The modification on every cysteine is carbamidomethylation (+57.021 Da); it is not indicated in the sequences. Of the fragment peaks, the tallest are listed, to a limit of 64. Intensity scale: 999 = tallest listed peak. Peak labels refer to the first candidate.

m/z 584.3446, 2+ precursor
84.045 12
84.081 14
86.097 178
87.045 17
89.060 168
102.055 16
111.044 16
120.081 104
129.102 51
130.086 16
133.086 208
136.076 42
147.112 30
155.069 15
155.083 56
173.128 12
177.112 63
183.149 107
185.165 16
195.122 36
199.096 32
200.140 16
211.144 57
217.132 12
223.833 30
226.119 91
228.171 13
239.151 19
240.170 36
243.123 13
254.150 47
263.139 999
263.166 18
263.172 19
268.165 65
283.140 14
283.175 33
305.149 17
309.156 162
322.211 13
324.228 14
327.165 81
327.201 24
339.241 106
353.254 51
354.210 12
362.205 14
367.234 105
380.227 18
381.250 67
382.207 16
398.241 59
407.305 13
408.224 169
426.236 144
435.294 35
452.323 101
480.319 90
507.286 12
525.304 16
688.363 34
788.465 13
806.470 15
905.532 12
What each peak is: y2 263.139; y3 362.205; y7 688.363; b3 254.150; b4 367.234; b5 480.319; b9 806.470; b10 905.532; b9-18 788.465; a2 129.102; a4 339.241; a5 452.323; internal GP 155.083; internal PI-28 183.149; internal PI 211.144; internal PGA 226.119; internal GPI 268.165; internal PII 324.228; internal PGAT 327.165; internal GPII 381.250; internal PGATV 426.236; imm L/I 86.097; imm F 120.081
Sequences that fit:
  VGPIIPGATVPF	60%
Neutral mass: 1166.675 Da

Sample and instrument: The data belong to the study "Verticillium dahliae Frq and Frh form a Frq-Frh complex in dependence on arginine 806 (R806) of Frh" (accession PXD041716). Organism: Verticillium dahliae JR2. Sample conditions: strain: JR2; material: mycelium; medium: simulated xylem medium (liquid); time: 2 days. The peptides result from digestion with trypsin. Spectra from Q Exactive HF, fragmentation method HCD.